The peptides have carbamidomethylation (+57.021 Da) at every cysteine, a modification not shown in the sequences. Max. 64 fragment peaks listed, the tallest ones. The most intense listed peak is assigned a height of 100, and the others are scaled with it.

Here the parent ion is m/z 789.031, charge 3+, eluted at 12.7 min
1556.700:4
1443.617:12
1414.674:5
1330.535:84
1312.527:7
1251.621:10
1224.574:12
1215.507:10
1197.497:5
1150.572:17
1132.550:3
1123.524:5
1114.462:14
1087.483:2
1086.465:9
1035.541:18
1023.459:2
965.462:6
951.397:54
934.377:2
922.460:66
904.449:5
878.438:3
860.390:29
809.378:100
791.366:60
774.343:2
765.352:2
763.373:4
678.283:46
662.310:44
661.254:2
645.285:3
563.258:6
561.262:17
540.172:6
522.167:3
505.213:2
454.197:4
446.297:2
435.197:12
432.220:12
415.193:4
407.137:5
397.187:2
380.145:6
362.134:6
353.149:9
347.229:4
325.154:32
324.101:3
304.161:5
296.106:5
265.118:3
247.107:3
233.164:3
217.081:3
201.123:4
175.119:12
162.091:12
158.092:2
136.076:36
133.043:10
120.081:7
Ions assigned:
175.119: y1 +R
304.161: y2 +E
432.220: y3 +Q
561.262: y4 +E
662.310: y5 +T
809.378: y6 +F
922.460: y7 +L
1035.541: y8 +I
1150.572: y9 +D
1251.621: y10 +T
1414.674: y11 +Y
1023.459: y16^2
435.197: b3 +RYD
563.258: b4 +Q
678.283: b5 +D
791.366: b6 +L
951.397: b7 +C
1114.462: b8 +Y
1215.507: b9 +T
1330.535: b10 +D
1443.617: b11 +I
1556.700: b12 +L
158.092: y1-17
415.193: y3-17
645.285: y5-17
904.449: y7-18
661.254: b5-17
774.343: b6-17
934.377: b7-17
1197.497: b9-18
1312.527: b10-18
763.373: a6
1086.465: a8
217.081: TD internal
247.107: YT-18 internal
265.118: YT internal
296.106: CY-28 internal
324.101: CY internal
362.134: YTD-18 internal
380.145: YTD internal
540.172: CYTD internal
120.081: imm(F)
133.043: imm(C(cam))
136.076: imm(Y)
Proposed peptide: RYDQDLCYTDILFTEQER (0.99)
Modified residues: only the fixed ones
Calculated monoisotopic mass: 2364.0692 Da
Share of listed intensity explained: 84%
Bonds covered: 16 of 17
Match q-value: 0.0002
Observed mass: 2364.071 Da

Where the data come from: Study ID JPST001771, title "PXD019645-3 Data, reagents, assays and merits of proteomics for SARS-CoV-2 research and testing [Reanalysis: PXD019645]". Conditions of this sample: material: cells. The digest was prepared with trypsin. The spectra were recorded on Orbitrap Fusion Lumos.